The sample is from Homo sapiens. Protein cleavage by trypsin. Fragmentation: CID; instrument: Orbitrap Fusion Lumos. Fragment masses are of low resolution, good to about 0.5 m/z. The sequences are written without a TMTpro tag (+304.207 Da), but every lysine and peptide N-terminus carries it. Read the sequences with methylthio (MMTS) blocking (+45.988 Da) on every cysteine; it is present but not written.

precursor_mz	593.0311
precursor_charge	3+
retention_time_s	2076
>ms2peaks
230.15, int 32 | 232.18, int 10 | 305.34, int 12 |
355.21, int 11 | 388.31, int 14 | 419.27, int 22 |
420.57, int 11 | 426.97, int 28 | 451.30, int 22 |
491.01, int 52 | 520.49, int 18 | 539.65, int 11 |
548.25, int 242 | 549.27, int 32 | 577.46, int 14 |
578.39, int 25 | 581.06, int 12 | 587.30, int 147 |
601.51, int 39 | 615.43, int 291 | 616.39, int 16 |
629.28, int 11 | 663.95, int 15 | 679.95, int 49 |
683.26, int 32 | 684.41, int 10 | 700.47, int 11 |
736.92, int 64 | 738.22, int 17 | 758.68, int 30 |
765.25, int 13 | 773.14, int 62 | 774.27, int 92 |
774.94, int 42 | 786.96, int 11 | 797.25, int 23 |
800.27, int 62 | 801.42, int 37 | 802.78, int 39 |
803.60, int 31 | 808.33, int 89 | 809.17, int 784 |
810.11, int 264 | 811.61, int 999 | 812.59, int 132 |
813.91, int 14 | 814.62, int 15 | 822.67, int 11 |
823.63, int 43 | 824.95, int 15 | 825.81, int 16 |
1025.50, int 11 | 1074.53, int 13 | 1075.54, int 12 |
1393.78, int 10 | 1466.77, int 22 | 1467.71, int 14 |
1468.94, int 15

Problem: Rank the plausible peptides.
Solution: NTYNKPK 99%

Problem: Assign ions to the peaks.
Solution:
b1: 419.27
y1: 451.30
y3++: 491.01
y2 or y4++: 548.25
precursor-H2O+++: 587.30
b5++: 615.43
y6++: 679.95
b3: 683.26
b3 isotope: 684.41
b4: 797.25

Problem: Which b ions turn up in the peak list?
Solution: b1, b3, b4 and b5.